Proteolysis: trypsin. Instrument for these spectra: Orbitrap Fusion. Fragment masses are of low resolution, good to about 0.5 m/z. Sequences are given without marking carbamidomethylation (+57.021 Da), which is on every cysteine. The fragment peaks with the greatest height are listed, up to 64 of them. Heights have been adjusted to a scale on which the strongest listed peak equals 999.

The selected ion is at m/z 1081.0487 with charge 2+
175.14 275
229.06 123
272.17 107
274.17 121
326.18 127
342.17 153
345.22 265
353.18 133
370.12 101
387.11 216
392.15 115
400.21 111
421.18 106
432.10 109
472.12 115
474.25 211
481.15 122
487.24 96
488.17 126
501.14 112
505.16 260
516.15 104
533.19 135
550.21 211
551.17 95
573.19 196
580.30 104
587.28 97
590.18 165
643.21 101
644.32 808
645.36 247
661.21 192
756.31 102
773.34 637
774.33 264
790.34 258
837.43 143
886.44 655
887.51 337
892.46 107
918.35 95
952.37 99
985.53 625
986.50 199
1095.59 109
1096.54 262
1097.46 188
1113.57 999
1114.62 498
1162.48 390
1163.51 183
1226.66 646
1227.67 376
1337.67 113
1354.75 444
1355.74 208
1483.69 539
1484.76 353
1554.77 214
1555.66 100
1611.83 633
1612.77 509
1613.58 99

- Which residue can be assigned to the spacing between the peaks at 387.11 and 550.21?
  Gap 163.10: tyrosine (Y), residue mass 163.06.

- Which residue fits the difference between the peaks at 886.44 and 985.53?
  Difference 99.09, in line with valine (V) (residue mass 99.07).

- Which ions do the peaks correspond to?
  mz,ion
175.14,y(1) +R
274.17,y(2) +V
345.22,y(3) +A
474.25,y(4) +E
587.28,y(5) +L
644.32,y(6) +G
773.34,y(7) +E
886.44,y(8) +L
985.53,y(9) +V
1113.57,y(10) +Q
1226.66,y(11) +I
1354.75,y(12) +Q
1483.69,y(13) +E
1554.77,y(14) +A
1611.83,y(15) +G
387.11,b(4)
550.21,b(5) +Y
756.31,y(7)-NH3
1095.59,y(10)-H2O
1096.54,y(10)-NH3
1337.67,y(12)-NH3
370.12,b(4)-NH3
533.19,b(5)-NH3
590.18,b(6)-NH3
661.21,b(7)-NH3
790.34,b(8)-NH3
918.35,b(9)-NH3
551.17,b(5) 13C
645.36,y(6) 13C
774.33,y(7) 13C
887.51,y(8) 13C
986.50,y(9) 13C
1097.46,y(10)-NH3 13C
1114.62,y(10) 13C
1227.67,y(11) 13C
1355.74,y(12) 13C
1484.76,y(13) 13C
1555.66,y(14) 13C
1612.77,y(15) 13C

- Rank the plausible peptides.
  ASNNYGAEQIQVLEGLEAVR, 0.99

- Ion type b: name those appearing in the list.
  b4 and b5.

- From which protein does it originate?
  DNA topoisomerase (ATP-hydrolyzing) (Tery_3961, Q10XN8), residues 2 to 21.